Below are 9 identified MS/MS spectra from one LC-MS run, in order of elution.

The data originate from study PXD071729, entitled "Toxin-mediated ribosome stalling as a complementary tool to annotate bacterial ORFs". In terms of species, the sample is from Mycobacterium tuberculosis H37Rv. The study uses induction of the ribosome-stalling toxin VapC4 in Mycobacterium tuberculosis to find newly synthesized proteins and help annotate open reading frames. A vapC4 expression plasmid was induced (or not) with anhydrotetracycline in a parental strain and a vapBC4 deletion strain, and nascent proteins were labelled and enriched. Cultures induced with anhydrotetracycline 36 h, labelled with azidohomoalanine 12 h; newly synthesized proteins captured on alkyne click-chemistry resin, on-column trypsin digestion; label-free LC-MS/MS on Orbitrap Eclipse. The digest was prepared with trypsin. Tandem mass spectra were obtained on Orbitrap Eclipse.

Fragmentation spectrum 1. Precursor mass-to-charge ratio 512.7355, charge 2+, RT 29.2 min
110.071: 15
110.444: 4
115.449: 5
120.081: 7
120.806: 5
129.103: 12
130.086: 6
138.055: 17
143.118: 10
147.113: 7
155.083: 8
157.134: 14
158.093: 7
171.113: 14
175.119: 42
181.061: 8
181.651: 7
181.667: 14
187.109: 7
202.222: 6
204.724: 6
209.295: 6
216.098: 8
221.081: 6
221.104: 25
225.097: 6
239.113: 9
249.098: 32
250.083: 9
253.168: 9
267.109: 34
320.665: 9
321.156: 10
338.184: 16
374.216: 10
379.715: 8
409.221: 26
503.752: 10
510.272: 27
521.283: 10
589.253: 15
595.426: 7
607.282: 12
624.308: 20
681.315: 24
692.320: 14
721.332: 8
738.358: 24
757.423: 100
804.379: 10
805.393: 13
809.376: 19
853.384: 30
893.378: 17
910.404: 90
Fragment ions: 175.12 (y1 +R), 374.22 (y4 +AAG), 521.28 (y5 +F), 681.32 (y6 +C[+57.0215]), 809.38 (y7 +Q), 216.10 (b2 +SQ), 158.09 (y1-NH3), 120.08 (immonium F)
Match: SQQC[+57.0215]FAAGR (confidence 90%)
Protein: FHA domain-containing protein (Rv3360, O50389)
Likely also present: LGDNNTAYR, charge 2, m/z 512.25; its peaks: 171.11 (b2), 338.18 (y2), 409.22 (y3), 510.27 (y4), 624.31 (y5), 738.36 (y6), 853.38 (y7), 910.40 (y8)

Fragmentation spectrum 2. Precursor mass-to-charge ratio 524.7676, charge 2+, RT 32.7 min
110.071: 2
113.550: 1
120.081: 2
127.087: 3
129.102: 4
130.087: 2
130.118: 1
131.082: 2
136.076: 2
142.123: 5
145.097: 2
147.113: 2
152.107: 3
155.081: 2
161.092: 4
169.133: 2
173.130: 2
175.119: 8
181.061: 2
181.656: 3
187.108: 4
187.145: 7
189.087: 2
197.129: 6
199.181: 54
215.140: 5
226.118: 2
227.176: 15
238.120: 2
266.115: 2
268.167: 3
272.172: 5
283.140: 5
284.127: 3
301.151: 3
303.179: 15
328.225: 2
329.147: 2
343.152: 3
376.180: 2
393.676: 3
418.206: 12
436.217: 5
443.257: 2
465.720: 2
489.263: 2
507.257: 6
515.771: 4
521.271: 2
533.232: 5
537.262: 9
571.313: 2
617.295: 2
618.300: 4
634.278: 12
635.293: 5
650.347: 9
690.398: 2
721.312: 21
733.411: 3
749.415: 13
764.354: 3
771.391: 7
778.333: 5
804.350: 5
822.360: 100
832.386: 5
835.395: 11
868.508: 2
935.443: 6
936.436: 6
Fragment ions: 175.12 (y1 +R), 303.18 (y3 +AG), 418.21 (y4 +D), 533.23 (y5 +D), 634.28 (y6 +T), 721.31 (y7 +S), 822.36 (y8 +T), 935.44 (y9 +I), 227.18 (b2 +LI), 328.23 (b3 +T), 804.35 (y8-H2O), 199.18 (a2), 161.09 (int TS-CO), 187.15 (int IT-CO), 189.09 (int TS), 197.13 (int IT-H2O), 215.14 (int IT)
Match: LITSTDDAGR (confidence 99%)
Protein: 3'-5' exoribonuclease Rv2179c (Rv2179c, P9WJ73)

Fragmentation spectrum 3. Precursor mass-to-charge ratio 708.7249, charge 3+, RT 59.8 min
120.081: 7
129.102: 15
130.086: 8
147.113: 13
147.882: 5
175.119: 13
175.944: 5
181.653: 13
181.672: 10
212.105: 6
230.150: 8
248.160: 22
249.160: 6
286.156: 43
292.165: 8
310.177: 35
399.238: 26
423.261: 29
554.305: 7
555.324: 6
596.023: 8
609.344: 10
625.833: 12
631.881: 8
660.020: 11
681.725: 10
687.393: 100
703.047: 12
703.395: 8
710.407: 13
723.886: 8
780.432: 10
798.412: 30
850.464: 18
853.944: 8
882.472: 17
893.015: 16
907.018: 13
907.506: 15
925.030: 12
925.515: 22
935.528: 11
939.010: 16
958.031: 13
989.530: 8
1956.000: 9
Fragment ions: 147.11 (y1 +K), 248.16 (y2 +T), 555.32 (b5), 798.41 (b8 +GGE), 625.83 (b13++), 723.89 (b15++ +PV), 780.43 (b16++ +L), 853.94 (b17++ +M[+15.9949]), 882.47 (b18++ +G), 939.01 (b19++ +I), 989.53 (b20++ +T), 129.10 (y1-H2O), 130.09 (y1-NH3), 230.15 (y2-H2O), 120.08 (b2-NH3++), 687.39 (p-CH4SO+++), 703.05 (p-NH3+++)
Match: RVVAEGGEPAAGRPVLM[+15.9949]GITK (confidence 90%)
Protein: DNA-directed RNA polymerase subunit beta' (rpoC, P9WGY7)

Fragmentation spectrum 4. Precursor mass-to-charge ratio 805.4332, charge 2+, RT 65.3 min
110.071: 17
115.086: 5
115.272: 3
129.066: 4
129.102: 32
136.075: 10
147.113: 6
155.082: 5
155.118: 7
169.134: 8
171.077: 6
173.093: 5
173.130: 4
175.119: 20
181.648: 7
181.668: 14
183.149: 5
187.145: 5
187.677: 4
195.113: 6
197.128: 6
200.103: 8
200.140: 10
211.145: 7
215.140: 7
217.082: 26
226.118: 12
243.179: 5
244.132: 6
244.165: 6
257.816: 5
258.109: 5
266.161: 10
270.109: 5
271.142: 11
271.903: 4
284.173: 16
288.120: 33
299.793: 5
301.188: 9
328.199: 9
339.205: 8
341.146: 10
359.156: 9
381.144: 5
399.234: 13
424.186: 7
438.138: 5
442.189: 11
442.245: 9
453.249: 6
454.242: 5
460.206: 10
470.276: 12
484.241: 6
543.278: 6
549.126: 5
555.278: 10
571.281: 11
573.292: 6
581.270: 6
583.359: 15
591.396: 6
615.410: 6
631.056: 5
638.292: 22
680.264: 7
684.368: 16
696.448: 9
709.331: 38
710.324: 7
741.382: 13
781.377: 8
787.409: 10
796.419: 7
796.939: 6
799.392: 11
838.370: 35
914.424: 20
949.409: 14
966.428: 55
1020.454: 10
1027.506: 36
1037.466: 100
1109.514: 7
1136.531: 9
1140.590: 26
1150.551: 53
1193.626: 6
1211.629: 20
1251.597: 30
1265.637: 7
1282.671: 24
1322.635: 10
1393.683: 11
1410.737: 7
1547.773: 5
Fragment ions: 147.11 (y1 +K), 284.17 (y2 +H), 442.25 (y4 +GT), 571.28 (y5 +E), 684.37 (y6 +L), 799.39 (y7 +D), 914.42 (y8 +D), 1027.51 (y9 +L), 1140.59 (y10 +I), 1211.63 (y11 +A), 1282.67 (y12 +A), 1410.74 (y13 +Q), 741.38 (y14++ +A), 200.14 (b2 +KA), 328.20 (b3 +Q), 399.23 (b4 +A), 470.28 (b5 +A), 583.36 (b6 +I), 696.45 (b7 +L), 129.10 (y1-H2O), 266.16 (y2-H2O), 781.38 (y7-H2O), 1193.63 (y11-H2O), 1265.64 (y12-NH3), 1393.68 (y13-NH3), 453.25 (b5-NH3), 796.42 (p-H2O++), 270.11 (int EGT-H2O), 271.14 (int AQA), 288.12 (int EGT), 110.07 (immonium H)
Match: KAQAAILDDLEGTHK (confidence 99%)
Protein: Probable ribonucleotide transport ATP-binding protein mkl (mkl, P9WQL5)

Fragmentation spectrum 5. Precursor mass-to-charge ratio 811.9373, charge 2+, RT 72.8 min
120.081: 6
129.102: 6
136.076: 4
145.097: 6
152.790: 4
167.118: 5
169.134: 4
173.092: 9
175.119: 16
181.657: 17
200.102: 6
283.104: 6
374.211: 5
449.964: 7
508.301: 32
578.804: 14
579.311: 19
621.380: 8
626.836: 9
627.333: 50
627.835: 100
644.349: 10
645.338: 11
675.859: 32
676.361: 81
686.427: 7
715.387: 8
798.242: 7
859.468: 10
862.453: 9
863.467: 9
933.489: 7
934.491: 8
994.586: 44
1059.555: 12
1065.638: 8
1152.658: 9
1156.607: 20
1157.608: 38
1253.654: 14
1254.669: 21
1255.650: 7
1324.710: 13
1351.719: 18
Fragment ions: 175.12 (y1 +R), 508.30 (y4 +PHV), 621.38 (y5 +L), 994.59 (y8 +PYL), 1065.64 (y9 +A), 1152.66 (y10 +S), 1324.71 (y12 +GD), 136.08 (immonium Y)
Match: VAQGDSAPYLLPHVR (confidence 99%)
Protein: Possible lipid carrier protein or keto acyl-CoA thiolase (Rv0914c, I6XWJ8)

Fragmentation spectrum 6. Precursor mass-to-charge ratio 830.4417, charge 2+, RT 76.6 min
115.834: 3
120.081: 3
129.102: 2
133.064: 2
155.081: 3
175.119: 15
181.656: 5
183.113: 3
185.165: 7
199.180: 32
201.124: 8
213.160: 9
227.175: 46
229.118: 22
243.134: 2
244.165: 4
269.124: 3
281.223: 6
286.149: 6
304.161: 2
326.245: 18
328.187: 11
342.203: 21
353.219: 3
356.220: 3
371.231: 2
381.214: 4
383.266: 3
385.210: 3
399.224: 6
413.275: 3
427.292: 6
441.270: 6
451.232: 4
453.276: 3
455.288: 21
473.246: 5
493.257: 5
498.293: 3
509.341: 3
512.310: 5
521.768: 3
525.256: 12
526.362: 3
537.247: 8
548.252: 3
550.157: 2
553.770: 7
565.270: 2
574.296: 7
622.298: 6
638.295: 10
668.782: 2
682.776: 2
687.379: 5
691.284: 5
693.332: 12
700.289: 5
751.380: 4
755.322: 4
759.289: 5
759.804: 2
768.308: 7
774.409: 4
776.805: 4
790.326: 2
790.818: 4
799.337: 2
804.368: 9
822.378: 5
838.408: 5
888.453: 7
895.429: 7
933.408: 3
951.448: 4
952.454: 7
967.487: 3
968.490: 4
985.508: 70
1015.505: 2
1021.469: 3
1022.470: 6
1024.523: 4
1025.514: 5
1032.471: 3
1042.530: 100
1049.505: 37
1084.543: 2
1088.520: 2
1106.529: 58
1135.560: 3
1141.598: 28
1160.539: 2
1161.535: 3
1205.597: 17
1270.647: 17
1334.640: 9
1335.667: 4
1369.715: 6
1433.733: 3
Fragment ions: 175.12 (y1 +R), 537.25 (y5), 638.30 (y6 +T), 751.38 (y7 +L), 838.41 (y8 +S), 895.43 (y9 +G), 952.45 (y10 +G), 1049.51 (y11 +P), 525.26 (y11++), 1106.53 (y12 +G), 553.77 (y12++), 1205.60 (y13 +V), 1334.64 (y14 +E), 227.18 (b2 +IL), 326.25 (b3 +V), 455.29 (b4 +E), 473.25 (y5-CH4SO), 574.30 (y6-CH4SO), 687.38 (y7-CH4SO), 774.41 (y8-CH4SO), 888.45 (y10-CH4SO), 985.51 (y11-CH4SO), 1032.47 (y11-NH3), 493.26 (y11-CH4SO++), 1042.53 (y12-CH4SO), 1088.52 (y12-H2O), 521.77 (y12-CH4SO++), 1141.60 (y13-CH4SO), 1270.65 (y14-CH4SO), 1369.72 (y15-CH4SO), 199.18 (a2), 427.29 (a4), 269.12 (int GPGG), 328.19 (int VEV), 342.20 (int LVE), 385.21 (int VEVG), 441.27 (int LVEV)
Match: ILVEVGPGGSLTGSAM[+15.9949]R (confidence 99%)
Protein: Phenolphthiocerol/phthiocerol polyketide synthase subunit E (ppsE, P9WQE1)

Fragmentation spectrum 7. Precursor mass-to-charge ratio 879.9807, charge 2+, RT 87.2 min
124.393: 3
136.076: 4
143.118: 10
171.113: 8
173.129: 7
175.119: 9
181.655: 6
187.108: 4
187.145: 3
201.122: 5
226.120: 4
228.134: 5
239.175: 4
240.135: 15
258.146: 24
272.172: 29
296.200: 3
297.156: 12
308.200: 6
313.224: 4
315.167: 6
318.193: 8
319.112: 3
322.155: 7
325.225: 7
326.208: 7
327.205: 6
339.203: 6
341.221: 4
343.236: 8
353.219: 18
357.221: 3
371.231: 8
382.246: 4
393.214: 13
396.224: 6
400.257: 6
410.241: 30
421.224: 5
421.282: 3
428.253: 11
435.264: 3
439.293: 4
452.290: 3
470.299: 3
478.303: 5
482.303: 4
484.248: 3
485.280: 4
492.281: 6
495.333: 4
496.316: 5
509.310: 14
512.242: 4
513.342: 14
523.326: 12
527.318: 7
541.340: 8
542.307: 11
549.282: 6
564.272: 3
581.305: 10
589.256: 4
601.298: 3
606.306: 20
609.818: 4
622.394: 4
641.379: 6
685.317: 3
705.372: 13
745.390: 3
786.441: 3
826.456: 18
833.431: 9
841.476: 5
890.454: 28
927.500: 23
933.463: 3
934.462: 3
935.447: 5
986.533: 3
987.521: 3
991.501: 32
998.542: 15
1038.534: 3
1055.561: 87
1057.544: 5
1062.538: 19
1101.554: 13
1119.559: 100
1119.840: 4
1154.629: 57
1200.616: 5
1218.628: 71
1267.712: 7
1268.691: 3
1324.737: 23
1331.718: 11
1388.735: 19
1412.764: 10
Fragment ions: 175.12 (y1 +R), 322.16 (y2 +M[+15.9949]), 421.22 (y3 +V), 549.28 (y4 +Q), 606.31 (y5 +G), 705.37 (y6 +V), 833.43 (y7 +Q), 890.45 (y8 +G), 991.50 (y9 +T), 1062.54 (y10 +A), 1119.56 (y11 +G), 1218.63 (y12 +V), 609.82 (y12++), 1331.72 (y13 +I), 1388.74 (y14 +G), 171.11 (b2 +GL), 258.15 (b3 +S), 371.23 (b4 +I), 428.25 (b5 +G), 541.34 (b6 +I), 542.31 (y5-CH4SO), 641.38 (y6-CH4SO), 826.46 (y8-CH4SO), 927.50 (y9-CH4SO), 998.54 (y10-CH4SO), 1055.56 (y11-CH4SO), 1101.55 (y11-H2O), 1154.63 (y12-CH4SO), 1200.62 (y12-H2O), 601.30 (y12-NH3++), 1267.71 (y13-CH4SO), 1324.74 (y14-CH4SO), 240.14 (b3-H2O), 353.22 (b4-H2O), 410.24 (b5-H2O), 523.33 (b6-H2O), 622.39 (b7-H2O), 143.12 (a2), 343.24 (a4), 400.26 (a5), 513.34 (a6), 173.13 (int LS-CO), 201.12 (int LS), 228.13 (int QV), 327.21 (int GIVG), 341.22 (int IVGA)
Match: GLSIGIVGATGQVGQVM[+15.9949]R (confidence 99%)
Protein: Aspartate-semialdehyde dehydrogenase (asd, P9WNX5)

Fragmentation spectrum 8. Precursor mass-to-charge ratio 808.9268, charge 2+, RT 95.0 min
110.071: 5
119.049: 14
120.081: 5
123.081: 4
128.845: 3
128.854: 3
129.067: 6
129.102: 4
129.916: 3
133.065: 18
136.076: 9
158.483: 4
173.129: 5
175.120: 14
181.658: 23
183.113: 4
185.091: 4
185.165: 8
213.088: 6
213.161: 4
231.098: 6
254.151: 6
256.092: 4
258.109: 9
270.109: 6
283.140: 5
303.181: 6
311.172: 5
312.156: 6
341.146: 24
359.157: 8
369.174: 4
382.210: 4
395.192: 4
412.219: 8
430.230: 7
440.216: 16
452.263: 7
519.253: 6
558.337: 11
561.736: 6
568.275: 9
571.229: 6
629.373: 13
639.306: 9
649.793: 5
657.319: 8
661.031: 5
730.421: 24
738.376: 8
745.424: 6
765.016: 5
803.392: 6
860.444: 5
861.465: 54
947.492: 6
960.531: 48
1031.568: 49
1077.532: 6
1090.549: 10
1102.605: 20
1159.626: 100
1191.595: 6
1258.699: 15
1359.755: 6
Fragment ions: 175.12 (y1 +R), 558.34 (y6), 629.37 (y7 +A), 730.42 (y8 +T), 861.47 (y9 +M), 960.53 (y10 +V), 1031.57 (y11 +A), 1102.61 (y12 +A), 1159.63 (y13 +G), 1258.70 (y14 +V), 1359.76 (y15 +T), 129.07 (b2 +AG), 258.11 (b3 +E), 359.16 (b4 +T), 657.32 (b8), 341.15 (b4-H2O), 440.22 (b5-H2O), 568.28 (b7-H2O), 639.31 (b8-H2O), 738.38 (b9-H2O), 213.09 (int ET-H2O), 231.10 (int ET)
Match: AGETVGAAVMTAAVAAAR (confidence 99%)
Protein: UDP-N-acetylmuramoylalanine--D-glutamate ligase (murD, P9WJL5)

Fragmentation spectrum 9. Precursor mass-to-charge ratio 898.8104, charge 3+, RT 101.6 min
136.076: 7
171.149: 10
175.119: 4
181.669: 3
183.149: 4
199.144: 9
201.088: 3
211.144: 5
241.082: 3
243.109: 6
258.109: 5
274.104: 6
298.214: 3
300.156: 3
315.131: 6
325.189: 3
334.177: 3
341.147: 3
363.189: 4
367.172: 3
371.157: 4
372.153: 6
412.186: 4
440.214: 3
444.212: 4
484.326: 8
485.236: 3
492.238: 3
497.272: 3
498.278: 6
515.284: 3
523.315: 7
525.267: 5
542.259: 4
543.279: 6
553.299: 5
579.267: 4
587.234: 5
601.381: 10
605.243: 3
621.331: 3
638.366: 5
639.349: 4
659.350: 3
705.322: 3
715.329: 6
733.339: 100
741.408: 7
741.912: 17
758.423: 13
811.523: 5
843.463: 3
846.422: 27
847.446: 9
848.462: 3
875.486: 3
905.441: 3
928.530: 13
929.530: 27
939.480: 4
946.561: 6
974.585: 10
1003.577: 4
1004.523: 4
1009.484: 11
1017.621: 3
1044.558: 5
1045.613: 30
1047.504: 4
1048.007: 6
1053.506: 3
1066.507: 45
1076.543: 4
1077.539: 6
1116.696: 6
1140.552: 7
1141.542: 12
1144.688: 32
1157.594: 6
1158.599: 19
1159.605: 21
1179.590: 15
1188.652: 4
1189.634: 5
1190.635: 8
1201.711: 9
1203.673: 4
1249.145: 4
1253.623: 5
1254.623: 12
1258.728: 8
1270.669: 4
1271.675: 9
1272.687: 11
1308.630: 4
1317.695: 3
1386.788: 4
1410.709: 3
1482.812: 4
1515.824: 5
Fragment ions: 363.19 (y3 +SEK), 492.24 (y4 +E), 579.27 (y5 +S), 733.34 (y7 +PG), 367.17 (y7++), 846.42 (y8 +L), 1009.48 (y9 +Y), 1066.51 (y10 +G), 1179.59 (y11 +L), 1308.63 (y12 +E), 199.14 (b2 +VV), 298.21 (b3 +V), 601.38 (b5 +FR), 811.52 (b7 +PL), 974.59 (b8 +Y), 1045.61 (b9 +A), 523.32 (b9++), 1144.69 (b10 +V), 1201.71 (b11 +G), 1258.73 (b12 +G), 1386.79 (b13 +Q), 1515.82 (b14 +E), 758.42 (b14++), 843.46 (b16++ +LG), 715.33 (y7-H2O), 171.15 (a2), 1017.62 (a9), 1116.70 (a10), 183.15 (int PL-CO), 211.14 (int PL), 243.11 (int GGQ), 258.11 (int QE), 274.10 (int GSE), 300.16 (int ELG), 334.18 (int YAV), 371.16 (int PGSE), 372.15 (int GGQE), 587.23 (int PGSESE), 136.08 (immonium Y)
Match: VVVFRPLYAVGGQELGYLPGSESEK (confidence 99%)
Protein: Protein PhoH2 (phoH2, O53443)
Likely also present: AENPLINDPFAEPLVR, charge 2, m/z 897.97; its peaks: 175.12 (y1), 201.09 (b2), 315.13 (b3), 412.19 (b4), 484.33 (y4), 525.27 (b5), 928.53 (y8), 1157.59 (y10)